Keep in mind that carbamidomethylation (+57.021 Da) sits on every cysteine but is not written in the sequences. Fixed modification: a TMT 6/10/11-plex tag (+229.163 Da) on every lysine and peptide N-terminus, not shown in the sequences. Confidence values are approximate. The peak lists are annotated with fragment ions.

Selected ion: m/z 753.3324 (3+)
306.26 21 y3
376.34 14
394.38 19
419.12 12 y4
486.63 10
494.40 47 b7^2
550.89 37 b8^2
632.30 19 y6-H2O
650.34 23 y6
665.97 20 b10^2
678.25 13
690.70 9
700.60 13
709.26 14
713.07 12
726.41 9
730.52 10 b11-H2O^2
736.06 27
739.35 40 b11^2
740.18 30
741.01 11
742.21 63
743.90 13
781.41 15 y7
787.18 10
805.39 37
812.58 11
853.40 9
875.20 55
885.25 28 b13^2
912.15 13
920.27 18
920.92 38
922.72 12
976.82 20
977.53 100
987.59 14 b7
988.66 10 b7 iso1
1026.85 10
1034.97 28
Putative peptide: SVENQAELDDFMCALDGD
Est. probability: 0.90
Competing matches: nothing close
Elemental formula: C90[13C]4H145N22[15N]O37S2; Calculated monoisotopic mass: 2256.9718 Da; Bond coverage: 8 of 17; Source protein: phosphopyruvate hydratase (PAPYR_1396, A0SNX4); Termini: one end was not made by the enzyme; Order not fixed by the main ion series: S1-E7, D16-D18

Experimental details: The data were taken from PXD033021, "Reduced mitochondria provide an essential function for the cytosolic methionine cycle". Sampled organism(s): Paratrimastix pyriformis. The sample: material: cells; tmt channels: differential centrifugation subcellular fractions (LOPIT). The peptides come from proteins digested with trypsin. Recorded with CID fragmentation (instrument: Orbitrap Fusion). Fragment masses are of low resolution, good to about 0.5 m/z.